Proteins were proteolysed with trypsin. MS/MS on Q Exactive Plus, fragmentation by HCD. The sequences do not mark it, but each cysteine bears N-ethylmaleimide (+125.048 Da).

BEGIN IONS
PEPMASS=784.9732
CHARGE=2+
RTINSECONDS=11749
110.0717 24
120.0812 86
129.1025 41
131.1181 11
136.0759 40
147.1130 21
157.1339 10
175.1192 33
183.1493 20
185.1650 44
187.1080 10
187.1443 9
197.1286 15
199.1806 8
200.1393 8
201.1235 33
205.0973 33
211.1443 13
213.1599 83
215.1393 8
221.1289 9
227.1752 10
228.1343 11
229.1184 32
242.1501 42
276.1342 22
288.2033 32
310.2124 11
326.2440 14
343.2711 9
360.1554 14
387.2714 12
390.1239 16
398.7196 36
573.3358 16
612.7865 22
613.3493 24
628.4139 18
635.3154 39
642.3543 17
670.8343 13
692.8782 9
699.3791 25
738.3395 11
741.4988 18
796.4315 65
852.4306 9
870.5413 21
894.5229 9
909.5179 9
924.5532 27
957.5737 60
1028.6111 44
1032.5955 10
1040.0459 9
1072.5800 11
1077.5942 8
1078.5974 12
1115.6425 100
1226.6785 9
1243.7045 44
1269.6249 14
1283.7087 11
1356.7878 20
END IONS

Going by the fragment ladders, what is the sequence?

Precursor m/z = 784.9732, charge = 2+, neutral mass = 1567.932 Da.

y ladder, read from the C-terminal end, beginning with water plus a proton (19.018):
y1 175.1192: +156.1014 = R
y2 288.2033: +113.0841 = L/I
y3 387.2714: +99.0681 = V
y5 628.4139: +241.1425 = tentatively L/I + Q, order unknown
y6 741.4988: +113.0849 = L/I
y7 870.5413: +129.0425 = E
y8 957.5737: +87.0324 = S
y9 1028.6111: +71.0374 = A
y10 1115.6425: +87.0314 = S
y11 1243.7045: +128.0620 = Q
y12 1356.7878: +113.0833 = L/I
MH+ minus the last y ion: 212.15 = tentatively L/I + V, order unknown

b-ion ladder, read starting at the N-terminus, from a single proton (1.007):
b2 213.1599: +212.1526 = tentatively L/I + V, order unknown
b3 326.2440: +113.0841 = L/I

What the steps support is <gap 212.1526>LQSASEL<gap 241.1425>VLR; they leave the rest open. I and L are not distinguished.

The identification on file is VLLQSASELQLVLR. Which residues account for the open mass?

212.1526: VL, 212.152 by calculation
241.1425: QL, 241.143 by calculation
Total: 1567.930 Da calculated, 1567.932 Da from the precursor.

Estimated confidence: firm
Fragment assignments:
* 175.1192 = y1
* 185.1650 = a2
* 213.1599 = b2
* 288.2033 = y2
* 326.2440 = b3
* 387.2714 = y3
* 613.3493 = y11-H2O++
* 628.4139 = y5
* 741.4988 = y6
* 870.5413 = y7
* 957.5737 = y8
* 1028.6111 = y9
* 1115.6425 = y10
* 1226.6785 = y11-NH3
* 1243.7045 = y11
* 1356.7878 = y12